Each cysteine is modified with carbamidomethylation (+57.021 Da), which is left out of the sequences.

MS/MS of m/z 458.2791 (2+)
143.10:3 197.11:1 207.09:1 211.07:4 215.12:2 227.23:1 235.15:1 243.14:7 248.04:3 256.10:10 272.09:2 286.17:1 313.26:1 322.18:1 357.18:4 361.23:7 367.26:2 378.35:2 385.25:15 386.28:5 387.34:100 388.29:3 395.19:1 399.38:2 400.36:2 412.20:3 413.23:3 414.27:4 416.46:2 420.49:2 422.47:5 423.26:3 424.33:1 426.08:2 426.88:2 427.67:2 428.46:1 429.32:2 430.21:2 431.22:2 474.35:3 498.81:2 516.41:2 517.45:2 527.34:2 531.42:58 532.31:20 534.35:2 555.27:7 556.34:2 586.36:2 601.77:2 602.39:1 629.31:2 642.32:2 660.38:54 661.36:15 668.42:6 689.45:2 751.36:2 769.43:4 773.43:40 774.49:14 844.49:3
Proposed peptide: AAIEGIITK (high, 99%)
Molecular formula: C41H74N10O13; Theoretical neutral mass: 914.5437 Da; Precursor mass error: -0.0 ppm; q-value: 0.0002; From protein: High mobility group protein (TCDM_04259, V5B1M8); Precursor neutral mass: 914.544 Da; Stretches of unproven order: none
Assigned peaks:
143.10 b2
248.04 y2
256.10 b3
357.18 a4
361.23 y3
385.25 b4
386.28 b4 M+1
387.34 y7(2+)
474.35 y4
531.42 y5
532.31 y5 M+1
555.27 b6
556.34 b6 M+1
642.32 y6-H2O
660.38 y6
661.36 y6 M+1
668.42 b7
751.36 b8-H2O
769.43 b8
773.43 y7
774.49 y7 M+1
844.49 y8

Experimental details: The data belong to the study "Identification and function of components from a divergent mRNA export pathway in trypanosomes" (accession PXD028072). In terms of species, the sample is from Trypanosoma cruzi Dm28c. The proteins underwent trypsin digestion. The instrument was LTQ Orbitrap XL ETD. The fragment scans are low resolution (about ±0.5 m/z).